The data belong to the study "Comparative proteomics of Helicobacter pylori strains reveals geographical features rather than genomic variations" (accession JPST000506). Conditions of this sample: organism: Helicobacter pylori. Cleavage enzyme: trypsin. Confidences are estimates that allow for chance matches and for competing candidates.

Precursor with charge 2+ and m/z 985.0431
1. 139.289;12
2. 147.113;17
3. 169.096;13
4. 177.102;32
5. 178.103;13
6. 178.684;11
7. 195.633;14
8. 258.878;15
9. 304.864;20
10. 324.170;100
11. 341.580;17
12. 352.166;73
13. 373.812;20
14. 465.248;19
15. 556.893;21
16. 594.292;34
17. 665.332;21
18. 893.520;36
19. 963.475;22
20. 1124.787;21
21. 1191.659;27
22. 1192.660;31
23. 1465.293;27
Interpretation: [Carbamidomethyl]-FFLEALNALGTTQFVLK
Conf.: medium, 75%
Also possible: something unlisted - very low, 25%
Measured neutral mass: 1968.072 Da
Assignments: y1 +K at 147.113 | y8 at 893.520 | y11 +NAL at 1191.659 | b2 +[Carbamidomethyl]-FF at 352.166 | b3 +L at 465.248 | b4 +E at 594.292 | b5 +A at 665.332 | b8 +LNA at 963.475 | a1 at 177.102 | a2 at 324.170 | y11 isotope at 1192.660